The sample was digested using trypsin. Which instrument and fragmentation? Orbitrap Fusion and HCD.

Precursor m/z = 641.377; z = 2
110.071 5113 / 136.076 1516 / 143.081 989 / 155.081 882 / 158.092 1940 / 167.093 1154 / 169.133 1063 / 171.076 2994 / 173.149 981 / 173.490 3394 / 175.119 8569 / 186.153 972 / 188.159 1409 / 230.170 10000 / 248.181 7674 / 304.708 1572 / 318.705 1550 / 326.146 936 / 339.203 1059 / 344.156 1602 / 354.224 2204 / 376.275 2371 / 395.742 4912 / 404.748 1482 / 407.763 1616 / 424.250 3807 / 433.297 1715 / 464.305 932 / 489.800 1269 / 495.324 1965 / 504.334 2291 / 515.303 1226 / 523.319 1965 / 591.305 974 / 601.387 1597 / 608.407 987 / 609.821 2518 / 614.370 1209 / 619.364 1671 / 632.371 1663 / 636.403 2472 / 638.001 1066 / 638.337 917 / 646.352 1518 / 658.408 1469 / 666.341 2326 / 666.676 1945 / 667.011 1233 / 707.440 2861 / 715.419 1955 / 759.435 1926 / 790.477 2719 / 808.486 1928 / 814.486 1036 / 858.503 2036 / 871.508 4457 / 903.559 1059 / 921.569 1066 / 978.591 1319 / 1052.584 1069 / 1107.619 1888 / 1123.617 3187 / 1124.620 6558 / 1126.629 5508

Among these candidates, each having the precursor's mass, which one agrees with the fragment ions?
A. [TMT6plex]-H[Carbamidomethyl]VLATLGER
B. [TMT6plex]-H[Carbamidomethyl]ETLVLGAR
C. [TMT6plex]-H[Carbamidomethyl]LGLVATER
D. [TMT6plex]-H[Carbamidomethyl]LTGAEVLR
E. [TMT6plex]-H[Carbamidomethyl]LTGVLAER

It's A: [TMT6plex]-H[Carbamidomethyl]VLATLGER.

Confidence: 90%
Peaks accounted for: 175.119 y1, 646.352 y6, 759.435 y7, 858.503 y8, 424.250 b1, 523.319 b2, 636.403 b3, 707.440 b4, 354.224 b4^2+, 808.486 b5, 404.748 b5^2+, 921.569 b6, 978.591 b7, 489.800 b7^2+, 158.092 y1-NH3, 344.156 y3-NH3, 790.477 b5-H2O, 395.742 b5-H2O^2+, 903.559 b6-H2O, 495.324 a2, 608.407 a3, 632.371 p-H2O^2+, 110.071 imm H, 230.170 intact tag